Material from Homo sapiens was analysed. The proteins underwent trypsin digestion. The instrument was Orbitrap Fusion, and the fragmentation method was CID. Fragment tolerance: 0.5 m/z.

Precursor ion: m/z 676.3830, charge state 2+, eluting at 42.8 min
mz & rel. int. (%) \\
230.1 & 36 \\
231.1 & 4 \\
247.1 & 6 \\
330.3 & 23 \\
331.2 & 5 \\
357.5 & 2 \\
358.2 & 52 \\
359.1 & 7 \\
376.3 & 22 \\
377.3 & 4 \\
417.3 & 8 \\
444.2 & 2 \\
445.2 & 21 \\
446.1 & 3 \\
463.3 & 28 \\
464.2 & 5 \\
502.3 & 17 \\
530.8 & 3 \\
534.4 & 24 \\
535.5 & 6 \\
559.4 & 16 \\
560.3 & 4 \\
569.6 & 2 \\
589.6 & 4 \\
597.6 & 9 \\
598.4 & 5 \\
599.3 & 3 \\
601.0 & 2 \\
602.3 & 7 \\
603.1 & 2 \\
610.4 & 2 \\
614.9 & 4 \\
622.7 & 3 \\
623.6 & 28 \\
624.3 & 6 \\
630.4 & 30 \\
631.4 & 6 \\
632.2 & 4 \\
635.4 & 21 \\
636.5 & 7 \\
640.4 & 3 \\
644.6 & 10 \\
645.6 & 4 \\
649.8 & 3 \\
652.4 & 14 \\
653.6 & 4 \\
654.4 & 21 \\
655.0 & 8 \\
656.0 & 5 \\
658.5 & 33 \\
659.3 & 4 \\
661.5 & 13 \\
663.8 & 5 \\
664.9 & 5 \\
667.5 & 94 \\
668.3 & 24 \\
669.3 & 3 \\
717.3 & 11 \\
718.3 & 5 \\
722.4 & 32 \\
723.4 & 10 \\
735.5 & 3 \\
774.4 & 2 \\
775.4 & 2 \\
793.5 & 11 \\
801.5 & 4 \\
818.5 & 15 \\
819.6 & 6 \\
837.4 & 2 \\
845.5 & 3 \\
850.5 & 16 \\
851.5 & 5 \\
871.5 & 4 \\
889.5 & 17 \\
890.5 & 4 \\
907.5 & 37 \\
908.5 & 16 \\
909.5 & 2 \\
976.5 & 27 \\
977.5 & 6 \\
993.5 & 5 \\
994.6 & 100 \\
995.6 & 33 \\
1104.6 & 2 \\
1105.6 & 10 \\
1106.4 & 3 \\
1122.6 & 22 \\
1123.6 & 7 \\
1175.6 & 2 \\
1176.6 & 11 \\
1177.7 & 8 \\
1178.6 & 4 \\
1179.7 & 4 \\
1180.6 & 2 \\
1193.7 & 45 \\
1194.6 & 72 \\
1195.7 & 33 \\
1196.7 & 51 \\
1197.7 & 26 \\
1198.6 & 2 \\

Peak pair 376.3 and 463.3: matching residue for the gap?
Observed 87.0, residue mass 87.0, matched to serine (S).

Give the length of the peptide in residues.
10 amino acid residues.

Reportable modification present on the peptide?
Yes, it has a TMT 6/10/11-plex tag on the N-terminus and a TMT 6/10/11-plex tag on K10.

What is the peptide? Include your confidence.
{"[TMT6plex]-QSGGASTASK[TMT6plex]": "almost certain"}

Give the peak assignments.
376.3 [y1], 463.3 [y2], 534.4 [y3], 635.4 [y4], 722.4 [y5], 793.5 [y6], 850.5 [y7], 907.5 [y8], 994.6 [y9], 358.2 [b1], 445.2 [b2], 502.3 [b3], 559.4 [b4], 630.4 [b5], 717.3 [b6], 818.5 [b7], 889.5 [b8], 976.5 [b9], 801.5 [b7-NH3], 871.5 [b8-H2O], 330.3 [a1], 417.3 [a2], 602.3 [a5], 667.5 [precursor-H2O++], 359.1 [b1 isotope], 377.3 [y1 isotope], 446.1 [b2 isotope], 464.2 [y2 isotope], 535.5 [y3 isotope], 560.3 [b4 isotope], 631.4 [b5 isotope], 636.5 [y4 isotope], 718.3 [b6 isotope], 723.4 [y5 isotope], 819.6 [b7 isotope], 851.5 [y7 isotope], 908.5 [y8 isotope], 995.6 [y9 isotope]